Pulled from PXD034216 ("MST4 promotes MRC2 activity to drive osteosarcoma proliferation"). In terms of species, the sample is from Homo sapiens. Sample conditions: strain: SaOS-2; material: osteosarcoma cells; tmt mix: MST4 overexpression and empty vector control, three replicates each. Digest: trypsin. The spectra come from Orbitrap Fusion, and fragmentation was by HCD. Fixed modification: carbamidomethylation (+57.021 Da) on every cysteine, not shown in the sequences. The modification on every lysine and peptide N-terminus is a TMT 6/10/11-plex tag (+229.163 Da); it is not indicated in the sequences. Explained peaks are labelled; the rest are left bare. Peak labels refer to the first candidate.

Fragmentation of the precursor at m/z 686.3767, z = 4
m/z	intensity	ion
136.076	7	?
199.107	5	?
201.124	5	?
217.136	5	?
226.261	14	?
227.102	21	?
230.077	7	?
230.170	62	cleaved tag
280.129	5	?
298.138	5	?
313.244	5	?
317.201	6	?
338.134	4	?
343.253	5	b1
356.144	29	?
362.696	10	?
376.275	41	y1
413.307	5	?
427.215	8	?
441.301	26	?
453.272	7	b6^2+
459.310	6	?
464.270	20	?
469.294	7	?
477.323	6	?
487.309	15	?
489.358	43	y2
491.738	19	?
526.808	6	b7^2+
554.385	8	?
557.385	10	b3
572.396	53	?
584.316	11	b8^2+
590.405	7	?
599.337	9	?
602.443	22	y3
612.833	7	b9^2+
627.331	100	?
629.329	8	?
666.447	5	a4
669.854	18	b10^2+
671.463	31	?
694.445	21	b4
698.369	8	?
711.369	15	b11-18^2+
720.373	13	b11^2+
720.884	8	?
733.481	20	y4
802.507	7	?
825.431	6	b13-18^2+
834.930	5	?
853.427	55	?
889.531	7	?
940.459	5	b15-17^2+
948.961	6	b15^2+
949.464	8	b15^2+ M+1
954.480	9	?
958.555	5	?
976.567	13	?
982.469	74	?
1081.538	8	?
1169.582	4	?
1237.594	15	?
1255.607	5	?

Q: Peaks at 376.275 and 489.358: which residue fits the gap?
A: The gap is 113.083, which matches leucine or isoleucine (L/I), residue mass 113.084.

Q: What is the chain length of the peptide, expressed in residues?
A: The peptide is 20 residues long.

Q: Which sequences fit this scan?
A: IITHPNFN[Deamidated]GNTLDNDIMLIK - highly likely, 95%

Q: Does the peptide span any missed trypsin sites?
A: Count: 0.

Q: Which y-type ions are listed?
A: y1, y2, y3 and y4.

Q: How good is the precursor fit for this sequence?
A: From the calculated m/z, 686.3780, an error of -1.9 ppm follows.

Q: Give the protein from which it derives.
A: Trypsin (P00761, Sus scrofa), residues 78 to 97.